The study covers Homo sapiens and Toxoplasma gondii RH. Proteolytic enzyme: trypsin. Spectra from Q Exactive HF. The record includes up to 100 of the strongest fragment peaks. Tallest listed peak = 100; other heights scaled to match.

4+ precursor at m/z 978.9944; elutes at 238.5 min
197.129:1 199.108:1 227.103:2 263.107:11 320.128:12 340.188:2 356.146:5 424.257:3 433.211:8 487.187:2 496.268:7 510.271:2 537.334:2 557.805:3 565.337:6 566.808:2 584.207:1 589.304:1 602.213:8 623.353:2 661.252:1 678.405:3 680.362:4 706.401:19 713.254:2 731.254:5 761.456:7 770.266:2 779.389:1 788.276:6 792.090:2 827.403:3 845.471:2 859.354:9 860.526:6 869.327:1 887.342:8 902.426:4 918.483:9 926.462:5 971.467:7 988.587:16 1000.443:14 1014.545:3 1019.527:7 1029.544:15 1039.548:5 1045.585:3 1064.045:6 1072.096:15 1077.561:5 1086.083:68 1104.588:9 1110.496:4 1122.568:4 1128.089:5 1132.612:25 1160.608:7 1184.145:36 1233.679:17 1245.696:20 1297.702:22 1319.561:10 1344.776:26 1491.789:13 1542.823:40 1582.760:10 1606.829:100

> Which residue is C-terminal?
M, methionine.

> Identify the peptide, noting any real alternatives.
* RGPANPLPDTIIVM[Oxidation]DPKPEIPVVQPEEMDEGVLGPM[Oxidation]: 99%

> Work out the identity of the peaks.
197.13: int. PV
199.11: y(2)-CH4SO
227.10: int. PE
263.11: y(2)
320.13: y(3)
340.19: int. PEI
356.15: int. PEE
424.26: int. PVVQ
433.21: y(4)
487.19: int. PEEM
496.27: b(5)
510.27: b(10)++
557.81: b(11)-H2O++
565.34: int. PKPEI
566.81: b(11)++
589.30: y(6)
602.21: int. PEEMD
623.35: b(12)++
678.41: a(7)
706.40: b(7)
731.25: int. PEEMDE
918.48: b(9)
1019.53: b(10)
1029.54: b(19)++
1077.56: b(20)-NH3++
1086.08: b(20)++
1132.61: b(11)
1184.15: b(22)++
1233.68: b(23)++
1245.70: b(12)
1297.70: b(24)++
1319.56: y(12)
1344.78: b(13)
1491.79: b(14)
1542.82: b(15)-CH4SO
1606.83: b(15)

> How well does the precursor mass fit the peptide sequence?
Calc. m/z 978.9913, error +3.2 ppm.

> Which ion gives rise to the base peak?
The signal at m/z 1606.829 is annotated b(15): the first 15 residues (RGPANPLPDTIIVMD), charge 1+.

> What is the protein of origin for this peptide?
40S ribosomal protein S3 (TGVEG_232300, A0A125YYN8, Toxoplasma gondii), residues 220 to 255; it is shared, with other genes numbering 1.

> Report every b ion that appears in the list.
b5, b7, b9, b10, b11, b12, b13, b14, b15, b19, b20, b22, b23 and b24.